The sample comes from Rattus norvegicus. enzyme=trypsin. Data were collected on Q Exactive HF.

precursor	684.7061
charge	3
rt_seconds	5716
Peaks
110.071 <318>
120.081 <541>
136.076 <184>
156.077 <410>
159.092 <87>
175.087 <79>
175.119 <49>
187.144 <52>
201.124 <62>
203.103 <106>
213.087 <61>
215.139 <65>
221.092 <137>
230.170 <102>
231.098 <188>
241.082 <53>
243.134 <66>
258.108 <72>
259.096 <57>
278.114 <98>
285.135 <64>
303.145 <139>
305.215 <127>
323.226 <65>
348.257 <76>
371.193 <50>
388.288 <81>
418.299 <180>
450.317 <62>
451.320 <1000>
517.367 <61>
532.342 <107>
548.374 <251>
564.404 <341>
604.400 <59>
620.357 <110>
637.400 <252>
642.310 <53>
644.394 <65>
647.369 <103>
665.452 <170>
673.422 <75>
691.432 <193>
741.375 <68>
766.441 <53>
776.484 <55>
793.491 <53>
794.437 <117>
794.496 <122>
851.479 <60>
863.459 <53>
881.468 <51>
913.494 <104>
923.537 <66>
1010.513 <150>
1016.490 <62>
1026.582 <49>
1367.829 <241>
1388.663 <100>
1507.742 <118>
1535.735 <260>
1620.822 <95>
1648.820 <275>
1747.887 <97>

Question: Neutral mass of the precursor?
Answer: First m/z − 1.00728, then × 3: 2051.096 Da.

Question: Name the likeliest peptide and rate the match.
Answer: TELSQTVQELEETLK(+304.21)
P(correct): 99%

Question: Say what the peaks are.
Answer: 451.32 (y1) | 564.40 (y2) | 231.10 (b2) | 665.45 (y3) | 305.22 (tag ion) | 794.50 (y4) | 203.10 (a2) | 647.37 (y8^2) | 741.38 (b7-H2O) | 923.54 (y5) | 1016.49 (b9) | 213.09 (b2-H2O) | 776.48 (y4-H2O) | 642.31 (b6-H2O) | 371.19 (int QEL)